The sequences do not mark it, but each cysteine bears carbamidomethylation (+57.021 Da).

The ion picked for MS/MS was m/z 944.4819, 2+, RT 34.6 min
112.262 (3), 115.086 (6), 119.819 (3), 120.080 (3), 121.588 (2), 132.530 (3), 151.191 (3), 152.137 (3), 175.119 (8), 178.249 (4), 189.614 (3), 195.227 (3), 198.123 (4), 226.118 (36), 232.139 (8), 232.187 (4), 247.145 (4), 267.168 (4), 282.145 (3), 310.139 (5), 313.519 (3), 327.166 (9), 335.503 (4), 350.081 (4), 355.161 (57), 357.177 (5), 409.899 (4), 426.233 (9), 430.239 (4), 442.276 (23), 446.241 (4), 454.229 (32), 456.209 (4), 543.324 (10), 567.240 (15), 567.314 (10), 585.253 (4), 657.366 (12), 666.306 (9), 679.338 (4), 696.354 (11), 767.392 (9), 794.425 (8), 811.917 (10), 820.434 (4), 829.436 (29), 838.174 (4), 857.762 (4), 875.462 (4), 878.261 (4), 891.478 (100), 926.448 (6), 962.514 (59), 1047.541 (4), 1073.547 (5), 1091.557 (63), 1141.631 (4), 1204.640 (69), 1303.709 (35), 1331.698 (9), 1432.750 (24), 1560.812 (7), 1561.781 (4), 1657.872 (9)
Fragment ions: [(175.119, "y1"), (232.139, "y2"), (442.276, "y4"), (543.324, "y5"), (657.366, "y6"), (794.425, "y7"), (891.478, "y8"), (446.241, "y8^2"), (962.514, "y9"), (1091.557, "y10"), (1204.640, "y11"), (1303.709, "y12"), (1432.750, "y13"), (1560.812, "y14"), (1657.872, "y15"), (829.436, "y15^2"), (456.209, "b4"), (585.253, "b5"), (926.448, "b8"), (1073.547, "y10-H2O"), (820.434, "y15-H2O^2"), (310.139, "b3-H2O"), (567.240, "b5-H2O"), (666.306, "b6-H2O"), (198.123, "internal PQ-CO"), (226.118, "internal PQ"), (327.166, "internal TPQ"), (355.161, "internal PQE"), (357.177, "internal QEV"), (426.233, "internal NTPI"), (454.229, "internal PQEV"), (567.314, "internal PQEVL"), (696.354, "internal PQEVLE")]
Match: ETPQEVLEAPHNTPIGR, probability 0.99
Modified residues: none; Chemical formula: C81H130N24O28; Theoretical neutral mass: 1886.9486 Da; Cleavages seen: 14 of 16; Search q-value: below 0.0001; Neutral mass: 1886.949 Da; Residues whose order the peaks leave open: E1-T2, P14-I15

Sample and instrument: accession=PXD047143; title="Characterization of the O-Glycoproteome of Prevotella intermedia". Sample: Prevotella intermedia ATCC 25611 = DSM 20706. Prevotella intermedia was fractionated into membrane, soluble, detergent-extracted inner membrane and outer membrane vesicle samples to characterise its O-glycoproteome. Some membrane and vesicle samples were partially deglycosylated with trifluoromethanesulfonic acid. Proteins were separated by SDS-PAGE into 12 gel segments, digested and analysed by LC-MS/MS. The peptides result from digestion with trypsin. Spectra were acquired on Orbitrap Fusion Lumos.